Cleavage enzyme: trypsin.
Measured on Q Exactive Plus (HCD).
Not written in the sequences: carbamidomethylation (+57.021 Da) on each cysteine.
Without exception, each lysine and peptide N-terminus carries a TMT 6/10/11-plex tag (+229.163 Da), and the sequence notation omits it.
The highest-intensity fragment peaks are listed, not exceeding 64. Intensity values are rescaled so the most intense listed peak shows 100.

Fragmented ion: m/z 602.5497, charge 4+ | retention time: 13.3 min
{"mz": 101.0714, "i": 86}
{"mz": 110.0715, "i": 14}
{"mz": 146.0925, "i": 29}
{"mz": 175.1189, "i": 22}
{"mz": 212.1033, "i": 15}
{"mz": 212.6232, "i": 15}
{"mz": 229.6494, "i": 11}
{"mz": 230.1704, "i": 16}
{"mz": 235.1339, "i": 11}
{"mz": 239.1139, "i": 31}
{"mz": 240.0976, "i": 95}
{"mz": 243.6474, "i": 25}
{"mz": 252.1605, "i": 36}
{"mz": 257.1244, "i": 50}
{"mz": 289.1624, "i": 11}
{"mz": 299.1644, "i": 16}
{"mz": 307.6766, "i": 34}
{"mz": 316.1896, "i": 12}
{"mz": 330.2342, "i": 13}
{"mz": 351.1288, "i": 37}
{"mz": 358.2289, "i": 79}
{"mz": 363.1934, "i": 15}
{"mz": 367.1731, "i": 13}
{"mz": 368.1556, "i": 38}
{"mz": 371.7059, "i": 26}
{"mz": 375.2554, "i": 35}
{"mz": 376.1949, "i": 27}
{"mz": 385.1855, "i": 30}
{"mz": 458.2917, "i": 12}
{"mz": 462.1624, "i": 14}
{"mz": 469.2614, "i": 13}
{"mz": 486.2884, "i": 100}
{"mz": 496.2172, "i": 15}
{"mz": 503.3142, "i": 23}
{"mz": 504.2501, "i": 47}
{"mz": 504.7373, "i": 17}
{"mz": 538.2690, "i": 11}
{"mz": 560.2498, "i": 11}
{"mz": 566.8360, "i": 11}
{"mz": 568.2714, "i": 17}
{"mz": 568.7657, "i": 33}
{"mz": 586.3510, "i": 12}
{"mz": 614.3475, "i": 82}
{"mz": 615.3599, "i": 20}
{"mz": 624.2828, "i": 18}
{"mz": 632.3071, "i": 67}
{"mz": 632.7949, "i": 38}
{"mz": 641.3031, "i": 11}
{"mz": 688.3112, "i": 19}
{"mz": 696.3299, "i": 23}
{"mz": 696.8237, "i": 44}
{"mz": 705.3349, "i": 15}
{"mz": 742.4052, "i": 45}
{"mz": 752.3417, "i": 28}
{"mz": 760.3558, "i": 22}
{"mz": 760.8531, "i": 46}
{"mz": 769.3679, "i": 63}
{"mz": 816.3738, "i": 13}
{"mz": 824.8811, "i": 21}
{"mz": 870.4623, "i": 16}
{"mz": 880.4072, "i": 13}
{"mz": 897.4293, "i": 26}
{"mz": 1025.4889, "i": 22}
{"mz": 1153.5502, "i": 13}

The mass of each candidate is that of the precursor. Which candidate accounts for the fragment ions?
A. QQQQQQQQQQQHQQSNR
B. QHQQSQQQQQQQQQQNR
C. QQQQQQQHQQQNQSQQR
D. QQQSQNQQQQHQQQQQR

A
Matched fragment ions of the b and y series: 18 for A, 4 for B, 12 for C and 7 for D.

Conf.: confident, 99%
Peaks accounted for:
101.0714: imm Q
110.0715: imm H
175.1189: y1
230.1704: intact tag
257.1244: y6+++
289.1624: y2
330.2342: a1
358.2289: b1
376.1949: y3
385.1855: y6++
458.2917: a2
469.2614: b2-NH3
486.2884: b2
504.2501: y4
504.7373: y8-NH3++
568.2714: y9-H2O++
568.7657: y9-NH3++
586.3510: a3
614.3475: b3
632.3071: y5
632.7949: y10-NH3++
641.3031: y10++
696.3299: y11-H2O++
696.8237: y11-NH3++
705.3349: y11++
742.4052: b4
752.3417: y6-NH3
760.3558: y12-H2O++
760.8531: y12-NH3++
769.3679: y6
824.8811: y13-NH3++
870.4623: b5
880.4072: y7-NH3
897.4293: y7
1025.4889: y8
1153.5502: y9